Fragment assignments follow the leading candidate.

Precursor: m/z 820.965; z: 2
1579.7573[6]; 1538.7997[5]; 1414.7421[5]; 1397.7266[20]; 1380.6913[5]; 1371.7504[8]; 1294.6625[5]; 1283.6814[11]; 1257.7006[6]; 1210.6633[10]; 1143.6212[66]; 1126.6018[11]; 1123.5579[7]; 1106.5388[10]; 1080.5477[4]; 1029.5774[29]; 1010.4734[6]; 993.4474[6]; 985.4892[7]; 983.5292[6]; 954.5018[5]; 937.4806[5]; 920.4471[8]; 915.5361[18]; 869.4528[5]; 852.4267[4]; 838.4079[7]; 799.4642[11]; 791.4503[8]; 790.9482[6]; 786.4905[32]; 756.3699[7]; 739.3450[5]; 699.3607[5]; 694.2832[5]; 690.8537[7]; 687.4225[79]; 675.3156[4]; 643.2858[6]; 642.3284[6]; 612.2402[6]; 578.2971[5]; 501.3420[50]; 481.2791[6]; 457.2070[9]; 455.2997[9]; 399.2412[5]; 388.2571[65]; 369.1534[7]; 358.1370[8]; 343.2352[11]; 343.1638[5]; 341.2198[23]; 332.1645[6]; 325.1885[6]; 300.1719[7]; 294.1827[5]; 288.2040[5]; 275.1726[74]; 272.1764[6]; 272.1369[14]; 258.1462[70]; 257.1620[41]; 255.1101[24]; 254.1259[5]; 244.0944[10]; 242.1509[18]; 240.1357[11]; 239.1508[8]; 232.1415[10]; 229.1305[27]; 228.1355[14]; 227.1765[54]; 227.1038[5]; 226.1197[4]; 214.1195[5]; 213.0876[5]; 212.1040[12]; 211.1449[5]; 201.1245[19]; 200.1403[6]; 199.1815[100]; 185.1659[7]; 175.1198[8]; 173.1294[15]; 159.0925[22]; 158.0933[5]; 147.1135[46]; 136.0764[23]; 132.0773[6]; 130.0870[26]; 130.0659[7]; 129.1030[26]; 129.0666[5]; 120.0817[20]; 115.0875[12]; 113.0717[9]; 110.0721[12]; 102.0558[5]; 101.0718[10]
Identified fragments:
101.0718: immonium Q
102.0558: immonium E
129.1030: y1-H2O
130.0870: y1-NH3
147.1135: y1
159.0925: immonium W
199.1815: a2
200.1403: int. LN-CO
227.1765: b2
228.1355: int. LN
242.1509: int. IQ
244.0944: int. NE
257.1620: y2-H2O
258.1462: y2-NH3
272.1369: int. NR(cit)
272.1764: int. WL-CO
275.1726: y2
300.1719: int. WL
341.2198: b3
343.1638: int. NEV
358.1370: int. NNE
388.2571: y3
399.2412: int. VWL
457.2070: int. NNEV
481.2791: b4-NH3
501.3420: y4
687.4225: y5
699.3607: y11-NH3 2+
786.4905: y6
838.4079: b7-NH3
915.5361: y7
937.4806: b8-NH3
954.5018: b8
1029.5774: y8
1123.5579: b9-NH3
1126.6018: y9-NH3
1143.6212: y9
1283.6814: y10-NH3
1397.7266: y11-NH3
1414.7421: y11
Peptide call: LLNR(cit)NNEVWLIQK [0.99]
Modified residues: citrullination on R4; Molecular formula: C74H121N21O21; Explained intensity: 67%; Bonds covered: 11 of 12; Protein: Heme-binding protein 2 (HEBP2, Q9Y5Z4); Residues: 185-197; Species: Homo sapiens; Neutral mass: 1639.915 Da

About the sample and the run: The biological source of the sample is Homo sapiens. Sample details: material: saliva; clinical group: healthy. Proteolysis was carried out with trypsin. MS2 fragmentation method: HCD.